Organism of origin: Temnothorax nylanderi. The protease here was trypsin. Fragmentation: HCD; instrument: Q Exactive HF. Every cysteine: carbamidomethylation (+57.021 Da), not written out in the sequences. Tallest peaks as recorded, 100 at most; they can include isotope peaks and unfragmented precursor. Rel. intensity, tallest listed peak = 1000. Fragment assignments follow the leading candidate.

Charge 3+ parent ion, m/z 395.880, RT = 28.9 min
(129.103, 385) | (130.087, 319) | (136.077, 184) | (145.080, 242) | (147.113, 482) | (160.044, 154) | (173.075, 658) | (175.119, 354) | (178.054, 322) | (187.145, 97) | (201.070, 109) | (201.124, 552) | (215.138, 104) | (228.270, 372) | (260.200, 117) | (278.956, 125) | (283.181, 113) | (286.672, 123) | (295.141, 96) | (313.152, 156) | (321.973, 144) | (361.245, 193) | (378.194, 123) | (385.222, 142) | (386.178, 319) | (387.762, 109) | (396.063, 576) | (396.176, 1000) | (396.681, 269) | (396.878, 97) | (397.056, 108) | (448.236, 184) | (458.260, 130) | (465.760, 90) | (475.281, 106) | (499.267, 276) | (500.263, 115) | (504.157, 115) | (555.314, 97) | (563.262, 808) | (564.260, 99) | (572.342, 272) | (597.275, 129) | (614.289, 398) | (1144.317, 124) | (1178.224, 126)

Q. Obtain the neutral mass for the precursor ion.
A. In daltons, 1184.618, from (m/z − 1.00728) × 3.

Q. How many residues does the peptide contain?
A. Residues: 10.

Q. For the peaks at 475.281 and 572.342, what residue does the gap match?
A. The step is 97.061; proline (P) has residue mass 97.053 and matches it.

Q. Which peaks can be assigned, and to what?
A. 147.113 y1, 260.200 y2, 361.245 y3, 475.281 y4, 572.342 y5, 286.672 y5^2+, 385.222 b3, 499.267 b4, 614.289 b5, 129.103 y1-18, 130.087 y1-17, 458.260 y4-17, 555.314 y5-17, 597.275 b5-17, 201.124 a2, 295.141 int(PNT-18), 313.152 int(PNT), 386.178 int(RND)

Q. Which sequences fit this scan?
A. DLRNDPNTIK 99%